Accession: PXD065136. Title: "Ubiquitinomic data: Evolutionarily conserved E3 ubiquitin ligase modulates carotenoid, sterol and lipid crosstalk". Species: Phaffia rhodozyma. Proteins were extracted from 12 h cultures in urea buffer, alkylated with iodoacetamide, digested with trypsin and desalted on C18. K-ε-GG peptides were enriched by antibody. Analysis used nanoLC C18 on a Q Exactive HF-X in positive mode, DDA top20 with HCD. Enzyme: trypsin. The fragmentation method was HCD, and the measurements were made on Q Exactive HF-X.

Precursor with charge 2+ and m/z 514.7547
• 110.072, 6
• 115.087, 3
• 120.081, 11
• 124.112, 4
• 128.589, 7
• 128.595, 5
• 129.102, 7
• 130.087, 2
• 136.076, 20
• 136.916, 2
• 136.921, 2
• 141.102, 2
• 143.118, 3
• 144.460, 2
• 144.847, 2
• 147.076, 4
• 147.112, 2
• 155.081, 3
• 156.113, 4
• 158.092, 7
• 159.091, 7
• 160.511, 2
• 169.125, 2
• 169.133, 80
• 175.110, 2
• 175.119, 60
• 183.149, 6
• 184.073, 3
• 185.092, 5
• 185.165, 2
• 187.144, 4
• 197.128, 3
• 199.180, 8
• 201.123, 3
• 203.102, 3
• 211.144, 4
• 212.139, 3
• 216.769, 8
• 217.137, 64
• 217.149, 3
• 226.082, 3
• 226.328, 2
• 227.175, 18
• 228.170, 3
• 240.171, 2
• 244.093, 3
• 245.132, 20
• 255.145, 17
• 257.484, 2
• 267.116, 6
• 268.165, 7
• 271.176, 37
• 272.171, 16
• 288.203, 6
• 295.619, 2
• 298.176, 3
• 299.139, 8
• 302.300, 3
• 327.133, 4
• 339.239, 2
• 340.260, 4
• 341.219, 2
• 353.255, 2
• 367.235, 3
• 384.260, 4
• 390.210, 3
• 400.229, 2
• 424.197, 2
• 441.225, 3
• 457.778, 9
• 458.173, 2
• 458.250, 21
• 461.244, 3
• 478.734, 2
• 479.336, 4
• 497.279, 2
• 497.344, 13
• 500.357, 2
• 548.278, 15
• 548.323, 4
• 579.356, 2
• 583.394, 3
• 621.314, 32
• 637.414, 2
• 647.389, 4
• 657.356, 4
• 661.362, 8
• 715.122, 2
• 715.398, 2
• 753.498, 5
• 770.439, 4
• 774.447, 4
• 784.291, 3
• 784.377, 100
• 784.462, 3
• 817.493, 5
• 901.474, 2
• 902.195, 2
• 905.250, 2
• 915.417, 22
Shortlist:
1) LMYYWPR (0.99)
Molecular formula: C51H69N11O10S | Calculated mass: 1027.4950 Da | Explained intensity: 48% | Backbone bonds with an ion: 6 of 6 | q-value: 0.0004 | From protein: Cytochrome c oxidase assembly factor 3 (A0A0F7SNC2) | Position in protein: 149-155 | Organism: Phaffia rhodozyma
Peak identities: 136.076 = immonium Y; 158.092 = y1-NH3+; 159.091 = immonium W; 175.119 = y1+; 217.137 = a2+; 245.132 = b2+; 255.145 = y2-NH3+; 272.171 = y2+; 299.139 = YY-CO internal; 327.133 = YY internal; 441.225 = y3-NH3+; 458.173 = MYY internal; 458.250 = y3+; 621.314 = y4+; 784.377 = y5+; 915.417 = y6+